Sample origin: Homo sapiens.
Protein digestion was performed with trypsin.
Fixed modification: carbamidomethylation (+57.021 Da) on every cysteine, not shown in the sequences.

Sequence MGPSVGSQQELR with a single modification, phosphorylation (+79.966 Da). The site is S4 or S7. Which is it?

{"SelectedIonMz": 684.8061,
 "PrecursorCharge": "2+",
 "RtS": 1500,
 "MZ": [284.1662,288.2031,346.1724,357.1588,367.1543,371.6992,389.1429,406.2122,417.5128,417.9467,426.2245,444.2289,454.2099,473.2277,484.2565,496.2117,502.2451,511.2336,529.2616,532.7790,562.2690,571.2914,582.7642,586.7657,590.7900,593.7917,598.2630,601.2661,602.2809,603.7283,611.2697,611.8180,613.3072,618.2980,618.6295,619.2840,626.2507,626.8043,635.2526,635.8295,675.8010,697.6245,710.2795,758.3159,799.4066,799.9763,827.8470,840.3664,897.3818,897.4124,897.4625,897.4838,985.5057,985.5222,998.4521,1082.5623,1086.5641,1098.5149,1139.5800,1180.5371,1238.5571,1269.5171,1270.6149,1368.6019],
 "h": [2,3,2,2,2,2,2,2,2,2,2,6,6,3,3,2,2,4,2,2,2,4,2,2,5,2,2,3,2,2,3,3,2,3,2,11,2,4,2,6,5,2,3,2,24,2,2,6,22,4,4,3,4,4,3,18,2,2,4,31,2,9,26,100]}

So it is S7: MGPSVGS[Phospho]QQELR. y6 at 840.3664 and y7 at 897.3818: consistent with S7, not with S4.

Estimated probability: 99%
Marked peaks: 288.2031 -> y2, 371.6992 -> y6-H3PO4++, 454.2099 -> b5-H2O, 511.2336 -> b6-H2O, 598.2630 -> b7-H3PO4, 619.2840 -> y11++, 675.8010 -> precursor-H2O++, 799.4066 -> y7-H3PO4, 840.3664 -> y6, 897.3818 -> y7, 985.5057 -> y9-H3PO4, 1082.5623 -> y10-H3PO4, 1139.5800 -> y11-H3PO4, 1180.5371 -> y10, 1368.6019 -> precursor